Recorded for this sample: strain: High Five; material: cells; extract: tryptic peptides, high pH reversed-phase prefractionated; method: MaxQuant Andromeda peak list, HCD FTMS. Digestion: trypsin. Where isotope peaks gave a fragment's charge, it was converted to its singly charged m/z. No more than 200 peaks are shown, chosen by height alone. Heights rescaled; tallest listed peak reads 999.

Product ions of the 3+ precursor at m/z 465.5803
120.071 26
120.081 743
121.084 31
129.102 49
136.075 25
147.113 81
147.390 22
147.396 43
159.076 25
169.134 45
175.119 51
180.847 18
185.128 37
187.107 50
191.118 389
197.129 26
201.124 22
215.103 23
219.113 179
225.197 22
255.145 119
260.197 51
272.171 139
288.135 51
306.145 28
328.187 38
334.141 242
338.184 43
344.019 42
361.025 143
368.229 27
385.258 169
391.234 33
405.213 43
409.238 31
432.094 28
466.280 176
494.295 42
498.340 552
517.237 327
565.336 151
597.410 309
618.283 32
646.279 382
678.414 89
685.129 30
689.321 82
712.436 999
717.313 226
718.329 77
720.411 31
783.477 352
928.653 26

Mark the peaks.
ion	m/z
y1 +K	147.113
y2 +I	260.197
y4 +SF	494.295
y5 +A	565.336
y6 +L	678.414
b5	517.237
b6 +E	646.279
b7 +A	717.313
y1-H2O	129.102
a6	618.283
a7	689.321
internal ASF-H2O	288.135
internal ASF	306.145
immonium F	120.081
immonium F M+1	121.084

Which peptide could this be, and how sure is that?
RSASDEALASFIK (99%)

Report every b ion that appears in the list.
b5, b6 and b7.

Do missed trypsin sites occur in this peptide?
The count is 1, after R1.